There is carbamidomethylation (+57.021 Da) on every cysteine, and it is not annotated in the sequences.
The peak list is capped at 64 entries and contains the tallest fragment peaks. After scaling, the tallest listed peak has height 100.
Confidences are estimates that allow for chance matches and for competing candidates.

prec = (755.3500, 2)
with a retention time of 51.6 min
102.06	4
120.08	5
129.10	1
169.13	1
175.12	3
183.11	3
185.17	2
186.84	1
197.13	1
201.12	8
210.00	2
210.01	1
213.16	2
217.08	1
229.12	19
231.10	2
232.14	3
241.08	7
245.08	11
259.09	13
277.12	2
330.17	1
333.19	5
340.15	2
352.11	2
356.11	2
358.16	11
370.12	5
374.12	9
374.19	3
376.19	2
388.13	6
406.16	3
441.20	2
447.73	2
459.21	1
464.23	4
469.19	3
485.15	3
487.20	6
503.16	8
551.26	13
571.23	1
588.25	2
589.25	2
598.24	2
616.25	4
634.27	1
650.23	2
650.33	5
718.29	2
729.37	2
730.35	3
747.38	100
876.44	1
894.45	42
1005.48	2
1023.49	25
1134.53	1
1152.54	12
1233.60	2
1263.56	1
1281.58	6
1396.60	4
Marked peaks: y1 +R at 175.12, y2 +G at 232.14, y3 +T at 333.19, y4 +M at 464.23, y5 +S at 551.26, y6 +V at 650.33, y7 +P at 747.38, y7^2 at 374.19, y8 +F at 894.45, y8^2 at 447.73, y9 +E at 1023.49, y10 +E at 1152.54, y11 +E at 1281.58, y12 +D at 1396.60, b2 +LD at 229.12, b3 +E at 358.16, b4 +E at 487.20, b5 +E at 616.25, y7-18 at 729.37, y7-17 at 730.35, y8-18 at 876.44, y9-18 at 1005.48, y10-18 at 1134.53, y11-18 at 1263.56, b3-18 at 340.15, b4-18 at 469.19, b5-18 at 598.24, a2 at 201.12, a3 at 330.17, a4 at 459.21, a5 at 588.25, internal PV-28 at 169.13, internal PV at 197.13, internal DE-28 at 217.08, internal EE-28 at 231.10, internal EE-18 at 241.08, internal DE at 245.08, internal EE at 259.09, internal EF at 277.12, internal DEE-18 at 356.11, internal EEE-18 at 370.12, internal DEE at 374.12, internal EEE at 388.13, internal EEF at 406.16, internal DEEE at 503.16, imm E at 102.06, imm F at 120.08
First choice: LDEEEFPVSMTGR (confidence 99%)
Modified residues: none
Formula: C64H100N16O24S
Error: +2.5 ppm
Share of listed intensity explained: 93%
Backbone bonds with an ion: 12 of 12
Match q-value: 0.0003
Specificity: one end was not made by the enzyme
Residues whose order the peaks leave open: none

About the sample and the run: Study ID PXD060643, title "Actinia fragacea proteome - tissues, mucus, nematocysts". The sample was sourced from Actinia fragacea. Recorded for this sample: extract: SDT buffer protein extract, trypsin digest. Enzymatic digestion was performed using trypsin. Peptides were fragmented with HCD and the spectra were recorded on Q Exactive HF.